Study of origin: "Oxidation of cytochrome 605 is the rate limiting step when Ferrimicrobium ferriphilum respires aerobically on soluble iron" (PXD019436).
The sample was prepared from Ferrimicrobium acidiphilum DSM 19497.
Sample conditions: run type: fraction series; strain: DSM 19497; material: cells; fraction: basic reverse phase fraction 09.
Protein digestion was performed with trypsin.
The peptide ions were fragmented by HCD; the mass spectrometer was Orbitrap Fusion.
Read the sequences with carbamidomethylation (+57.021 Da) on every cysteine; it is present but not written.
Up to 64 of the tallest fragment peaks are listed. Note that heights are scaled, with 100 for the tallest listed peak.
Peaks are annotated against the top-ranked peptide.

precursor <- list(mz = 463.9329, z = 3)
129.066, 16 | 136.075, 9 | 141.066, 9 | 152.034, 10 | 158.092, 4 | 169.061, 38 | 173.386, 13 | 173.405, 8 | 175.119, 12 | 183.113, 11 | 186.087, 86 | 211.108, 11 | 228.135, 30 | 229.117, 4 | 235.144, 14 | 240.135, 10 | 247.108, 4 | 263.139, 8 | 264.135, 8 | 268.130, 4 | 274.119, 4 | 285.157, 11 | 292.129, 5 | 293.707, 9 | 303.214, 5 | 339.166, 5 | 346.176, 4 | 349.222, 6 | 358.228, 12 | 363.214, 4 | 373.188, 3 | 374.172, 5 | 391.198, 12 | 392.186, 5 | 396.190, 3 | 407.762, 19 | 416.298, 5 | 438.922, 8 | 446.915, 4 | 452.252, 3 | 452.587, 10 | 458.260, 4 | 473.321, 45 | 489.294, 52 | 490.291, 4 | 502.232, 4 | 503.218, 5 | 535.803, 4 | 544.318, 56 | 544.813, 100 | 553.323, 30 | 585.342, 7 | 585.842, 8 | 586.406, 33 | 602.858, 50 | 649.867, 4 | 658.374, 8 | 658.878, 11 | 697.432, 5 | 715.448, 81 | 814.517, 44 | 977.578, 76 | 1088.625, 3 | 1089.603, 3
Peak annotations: 175.119 = y(1)+, 303.214 = y(2)+, 416.298 = y(3)+, 473.321 = y(4)+, 586.406 = y(5)+, 293.707 = y(5)++, 715.448 = y(6)+, 358.228 = y(6)++, 814.517 = y(7)+, 407.762 = y(7)++, 977.578 = y(8)+, 489.294 = y(8)++, 553.323 = y(9)++, 602.858 = y(10)++, 186.087 = b(2)+, 285.157 = b(3)+, 697.432 = y(6)-H2O+, 349.222 = y(6)-H2O++, 544.318 = y(9)-H2O++, 544.813 = y(9)-NH3++, 658.374 = y(11)-NH3++, 169.061 = b(2)-NH3+, 268.130 = b(3)-NH3+, 396.190 = b(4)-NH3+, 158.092 = a(2)+, 458.260 = parent-NH3+++, 211.108 = int(VE-H2O), 228.135 = int(QV), 229.117 = int(VE), 235.144 = int(YV-CO), 263.139 = int(YV), 264.135 = int(QY-CO), 292.129 = int(QY), 374.172 = int(YVE-H2O), 391.198 = int(VQY), 392.186 = int(YVE), 136.075 = imm Y, 658.878 = y(11)-NH3++ isotope
Best hit: GQVQYVELGLKR [confident]
Precursor mass error: -0.5 ppm | Bond coverage: 10 of 11 | Protein match: Carbon monoxide dehydrogenase large chain (cutL4, A0A0D8FQ56) | Position in protein: 286-297